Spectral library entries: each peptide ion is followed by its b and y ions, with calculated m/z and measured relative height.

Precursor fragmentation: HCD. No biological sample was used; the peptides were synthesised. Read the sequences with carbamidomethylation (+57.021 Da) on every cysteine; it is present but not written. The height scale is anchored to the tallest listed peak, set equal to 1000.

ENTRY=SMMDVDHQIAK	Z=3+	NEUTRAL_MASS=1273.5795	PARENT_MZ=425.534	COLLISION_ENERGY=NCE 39
# m/z	Abundance	label
147.113	1000	y1+
218.150	490	y2+
219.080	544	b2+
230.150	22	y4++
298.679	89	y5++
331.234	111	y3+
356.193	105	y6++
405.727	43	y7++
459.293	236	y4+
528.761	19	y9++
596.352	341	y5+
711.378	260	y6+
810.447	82	y7+
925.474	141	y8+

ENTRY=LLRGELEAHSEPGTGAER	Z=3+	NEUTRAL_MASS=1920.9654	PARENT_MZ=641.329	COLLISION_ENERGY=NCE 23
# m/z	Abundance	label
175.119	39	y1+
344.175	33	y7++
510.285	389	b9++
520.741	125	y10++
553.801	332	b10++
556.260	418	y11++
618.323	1000	b11++
677.323	37	y13++
687.342	722	y7+
811.467	290	b7+
816.385	128	y8+
874.434	47	b17++
882.504	153	b8+
903.417	311	y9+

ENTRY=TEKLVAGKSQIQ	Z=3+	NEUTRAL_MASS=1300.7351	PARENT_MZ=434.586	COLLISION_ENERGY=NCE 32
# m/z	Abundance	label
147.076	1000	y1+
231.098	142	b2+
260.160	56	y2+
359.193	89	b3+
457.769	27	b9++
472.277	313	b4+
472.282	313	y9++
521.798	46	b10++
571.345	162	b5+
603.346	18	y5+
642.382	82	b6+
660.367	106	y6+
699.404	38	b7+
731.405	70	y7+
827.499	38	b8+
830.473	16	y8+
914.531	18	b9+

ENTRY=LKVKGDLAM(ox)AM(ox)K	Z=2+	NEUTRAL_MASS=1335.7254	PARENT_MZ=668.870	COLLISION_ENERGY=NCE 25
# m/z	Abundance	label
147.113	149	y1+
242.186	850	b2+
294.148	152	y2+
341.255	620	b3+
365.185	109	y3+
469.350	398	b4+
498.746	179	y9++
512.221	86	y4+
522.299	119	b10++
526.371	96	b5+
548.280	787	y10++
583.258	74	y5+
595.817	235	b11++
612.328	355	y11++
641.398	314	b6+
696.342	231	y6+
754.482	75	b7+
811.369	159	y7+
825.519	141	b8+
868.390	1000	y8+
972.555	107	b9+
996.485	674	y9+
1043.592	128	b10+
1095.554	818	y10+
1190.627	93	b11+

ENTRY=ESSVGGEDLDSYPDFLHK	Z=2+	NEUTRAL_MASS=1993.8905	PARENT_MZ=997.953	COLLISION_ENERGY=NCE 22
# m/z	Abundance	label
284.172	181	y2+
403.182	164	b4+
460.204	139	b5+
544.324	196	y4+
756.404	1000	y6+
796.865	484	y14++
846.399	500	y15++
889.915	414	y16++
919.467	169	y7+
924.900	158	b17++
933.431	198	y17++
1006.499	425	y8+
1121.526	441	y9+
1234.610	220	y10+
1239.501	127	b12+
1349.637	307	y11+
1478.680	169	y12+
1535.701	273	y13+
1592.723	677	y14+
1848.792	138	b17+

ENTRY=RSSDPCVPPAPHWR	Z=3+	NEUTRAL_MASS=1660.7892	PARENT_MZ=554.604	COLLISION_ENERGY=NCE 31
# m/z	Abundance	label
175.119	197	y1+
298.159	38	y4++
352.145	28	b6++
382.204	219	y6++
430.730	851	y7++
446.199	541	b4+
543.252	83	b5+
560.279	45	y9++
595.310	245	y4+
666.347	94	y5+
703.283	551	b6+
753.351	32	y13++
763.400	559	y6+
802.351	407	b7+
860.453	1000	y7+
959.521	26	y8+

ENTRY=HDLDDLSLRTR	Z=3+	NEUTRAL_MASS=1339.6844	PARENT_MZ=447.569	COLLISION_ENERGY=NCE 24
# m/z	Abundance	label
175.119	13	y1+
253.093	213	b2+
366.177	11	b3+
373.238	763	y6++
430.751	226	y7++
481.204	86	b4+
488.265	68	y8++
544.807	438	y9++
583.794	9	b10++
596.231	356	b5+
602.320	1000	y10++
709.315	24	b6+

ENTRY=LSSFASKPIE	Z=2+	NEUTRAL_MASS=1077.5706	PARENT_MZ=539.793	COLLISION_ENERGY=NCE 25
# m/z	Abundance	label
148.060	303	y1+
201.123	720	b2+
261.145	36	y2+
288.155	47	b3+
322.684	10	y6++
358.197	336	y3+
396.219	100	y7++
409.724	25	b8++
435.224	50	b4+
439.735	206	y8++
466.266	16	b9++
483.251	62	y9++
486.292	127	y4+
506.261	79	b5+
573.324	549	y5+
593.293	31	b6+
644.361	1000	y6+
721.388	60	b7+
791.430	394	y7+
818.441	38	b8+
878.462	893	y8+
931.525	144	b9+
965.494	420	y9+

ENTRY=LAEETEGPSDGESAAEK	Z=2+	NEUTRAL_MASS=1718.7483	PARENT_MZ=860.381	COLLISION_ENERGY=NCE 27
# m/z	Abundance	label
147.113	55	y1+
185.128	212	b2+
276.155	65	y2+
314.171	171	b3+
347.193	107	y3+
418.230	53	y4+
443.214	163	b4+
495.722	19	y10++
505.262	120	y5+
524.233	40	y11++
544.261	117	b5+
588.754	15	y12++
634.304	20	y6+
639.278	66	y13++
673.304	118	b6+
691.326	190	y7+
730.325	101	b7+
768.321	91	y15++
803.839	29	y16++
806.353	99	y8+
827.378	7	b8+
893.385	43	y9+
914.410	12	b9+
990.437	591	y10+
1029.437	61	b10+
1047.459	1000	y11+
1176.501	365	y12+
1215.501	22	b12+
1277.549	327	y13+
1302.533	8	b13+
1373.570	16	b14+
1406.592	125	y14+
1444.607	14	b15+
1535.634	44	y15+
1573.650	17	b16+
1606.672	11	y16+

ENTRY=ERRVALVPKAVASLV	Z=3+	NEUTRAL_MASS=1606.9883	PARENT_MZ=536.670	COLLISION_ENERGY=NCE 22
# m/z	Abundance	label
118.086	155	y1+
231.170	171	y2+
318.202	54	y3+
389.239	59	y4+
412.759	93	b7++
488.308	1000	y5+
525.333	139	b9++
560.851	175	b10++
610.385	275	b11++
645.904	344	b12++
689.420	266	b13++
745.962	256	b14++

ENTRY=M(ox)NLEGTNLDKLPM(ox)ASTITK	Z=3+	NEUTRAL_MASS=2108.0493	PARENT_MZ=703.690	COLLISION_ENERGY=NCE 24
# m/z	Abundance	label
147.113	43	y1+
248.160	51	y2+
262.086	498	b2+
361.245	14	y3+
375.170	417	b3+
432.728	401	y8++
462.292	9	y4+
489.270	54	y9++
504.212	207	b4+
549.324	17	y5+
553.318	66	y10++
561.234	23	b5+
566.769	39	b10++
610.831	94	y11++
620.361	36	y6+
623.311	167	b11++
662.281	25	b6+
667.373	51	y12++
671.837	21	b12++
724.395	160	y13++
745.355	9	b13++
767.397	24	y7+
774.919	99	y14++
776.324	12	b7+
803.429	846	y15++
824.389	16	b15++
864.450	576	y8+
867.951	1000	y16++
874.913	8	b16++
889.408	33	b8+
924.493	509	y17++
977.534	57	y9+
981.514	136	y18++
1004.435	77	b9+
1105.629	13	y10+
1132.530	40	b10+
1220.656	14	y11+
1245.614	60	b11+

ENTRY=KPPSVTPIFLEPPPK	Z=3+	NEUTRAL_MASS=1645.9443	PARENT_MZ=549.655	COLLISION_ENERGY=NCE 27
# m/z	Abundance	label
147.113	8	y1+
171.113	6	y3++
219.639	19	y4++
226.155	32	b2+
244.166	71	y2+
284.160	6	y5++
305.682	41	b6++
323.208	25	b3+
340.703	24	y6++
341.218	143	y3+
354.208	175	b7++
410.240	5	b4+
410.750	22	b8++
414.237	130	y7++
438.271	1000	y4+
470.779	14	y8++
484.284	71	b9++
509.308	104	b5+
519.305	213	y9++
540.826	48	b10++
567.314	240	y5+
569.829	13	y10++
605.348	27	b11++
610.356	477	b6+
680.398	363	y6+
702.400	14	b13++
707.409	14	b7+
759.932	5	y14++
820.493	482	b8+
827.466	764	y7+
940.550	72	y8+
967.561	250	b9+
1037.603	78	y9+
1080.645	29	b10+

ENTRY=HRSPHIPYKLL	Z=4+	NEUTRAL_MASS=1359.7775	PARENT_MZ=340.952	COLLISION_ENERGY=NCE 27
# m/z	Abundance	label
132.102	38	y1+
147.587	7	b2++
191.103	7	b3++
205.775	45	b5+++
239.630	9	b4++
245.186	9	y2+
294.167	1000	b2+
308.159	524	b5++
317.202	153	y5++
364.701	55	b6++
373.281	64	y3+
373.744	3	y6++
381.199	19	b3+
410.568	7	b10+++
413.228	19	b7++
478.252	20	b4+
494.759	12	b8++
536.344	42	y4+
558.807	5	b9++
615.311	96	b5+
633.397	95	y5+
728.395	28	b6+